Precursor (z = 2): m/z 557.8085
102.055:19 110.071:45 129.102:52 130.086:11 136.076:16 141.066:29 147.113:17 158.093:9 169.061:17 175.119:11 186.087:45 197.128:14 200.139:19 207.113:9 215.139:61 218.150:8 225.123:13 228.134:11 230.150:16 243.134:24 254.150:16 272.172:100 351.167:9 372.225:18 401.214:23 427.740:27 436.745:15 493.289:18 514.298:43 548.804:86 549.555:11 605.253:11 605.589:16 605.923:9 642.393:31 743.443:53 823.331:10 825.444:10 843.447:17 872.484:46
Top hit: ELETKIEPR
Match probability: 99%
Close rivals: nothing close
PTMs: none
Calculated mass: 1113.6030 Da
Mass error: -0.5 ppm
Share of listed intensity explained: 62%
Bond coverage: 8 of 8
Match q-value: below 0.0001
Observed mass: 1113.602 Da
Peak assignments:
102.055 19 a1
110.071 45 unassigned
129.102 52 unassigned
130.086 11 unassigned
136.076 16 unassigned
141.066 29 unassigned
147.113 17 unassigned
158.093 9 y1-NH3
169.061 17 unassigned
175.119 11 y1
186.087 45 unassigned
197.128 14 unassigned
200.139 19 unassigned
207.113 9 unassigned
215.139 61 a2
218.150 8 unassigned
225.123 13 b2-H2O
228.134 11 unassigned
230.150 16 internal TK
243.134 24 b2
254.150 16 unassigned
272.172 100 y2
351.167 9 unassigned
372.225 18 y6++
401.214 23 y3
427.740 27 y7-H2O++
436.745 15 y7++
493.289 18 y8++
514.298 43 y4
548.804 86 parent-H2O++
549.555 11 unassigned
605.253 11 unassigned
605.589 16 unassigned
605.923 9 unassigned
642.393 31 y5
743.443 53 y6
823.331 10 unassigned
825.444 10 unassigned
843.447 17 b7
872.484 46 y7

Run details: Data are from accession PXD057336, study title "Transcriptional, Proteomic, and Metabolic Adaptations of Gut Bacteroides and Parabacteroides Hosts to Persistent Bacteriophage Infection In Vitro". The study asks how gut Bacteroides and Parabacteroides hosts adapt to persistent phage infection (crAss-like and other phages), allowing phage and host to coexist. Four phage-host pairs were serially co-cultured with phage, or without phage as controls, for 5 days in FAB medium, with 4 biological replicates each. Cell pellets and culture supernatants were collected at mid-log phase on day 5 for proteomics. enzyme=trypsin. Spectra from Orbitrap Exploris 480, fragmentation method HCD.